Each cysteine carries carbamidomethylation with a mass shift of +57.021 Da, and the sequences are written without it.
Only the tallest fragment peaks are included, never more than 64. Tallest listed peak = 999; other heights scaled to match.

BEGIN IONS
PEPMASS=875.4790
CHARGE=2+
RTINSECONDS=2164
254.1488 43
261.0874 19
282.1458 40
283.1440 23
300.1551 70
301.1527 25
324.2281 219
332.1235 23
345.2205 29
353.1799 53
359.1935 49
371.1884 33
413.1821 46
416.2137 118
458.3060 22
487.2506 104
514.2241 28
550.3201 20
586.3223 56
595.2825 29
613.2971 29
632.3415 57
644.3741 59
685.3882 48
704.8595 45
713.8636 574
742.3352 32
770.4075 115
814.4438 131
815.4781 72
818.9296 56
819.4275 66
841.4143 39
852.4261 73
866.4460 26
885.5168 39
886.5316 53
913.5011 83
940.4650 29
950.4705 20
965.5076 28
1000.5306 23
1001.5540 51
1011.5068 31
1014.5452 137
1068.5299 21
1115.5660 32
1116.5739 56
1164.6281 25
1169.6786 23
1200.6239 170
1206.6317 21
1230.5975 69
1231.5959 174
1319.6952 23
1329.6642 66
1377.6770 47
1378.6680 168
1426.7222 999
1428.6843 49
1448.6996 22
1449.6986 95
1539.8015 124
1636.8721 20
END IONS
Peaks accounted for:
324.2281 b3
359.1935 y3
413.1821 PEW internal
416.2137 y4
487.2506 y5
550.3201 b5
586.3223 y6
613.2971 PEWTV internal
685.3882 y7
704.8595 y13-H2O^2+
713.8636 y13^2+
742.3352 PEWTVE internal
770.4075 y14^2+
818.9296 y15^2+
819.4275 y15^2+ isotope
913.5011 y9
1014.5452 y10
1164.6281 b10
1200.6239 y11
1329.6642 y12
1426.7222 y13
1539.8015 y14
1636.8721 y15
Suggested sequence: IPIPEWTVEVVAGPDK
Estimated confidence: very high
Modified residues: none; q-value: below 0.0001; Taxon: Myxococcus xanthus; Order not shown by the fragments: V8-E9, P14-K16
Probable co-eluting peptide: EGIAFDDDAGLGELLGR (2+, m/z 874.43): b3 300.1551, y4 458.3060, y6 644.3741, y9 885.5168, y11 1115.5660, y12 1230.5975, y14 1448.6996

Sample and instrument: In terms of species, the sample is from Myxococcus xanthus DK 1622. The sample: strain: DK1622 background; material: cells. Digestion of the proteins employed trypsin. Instrument: Orbitrap Exploris 480 (fragmentation by HCD).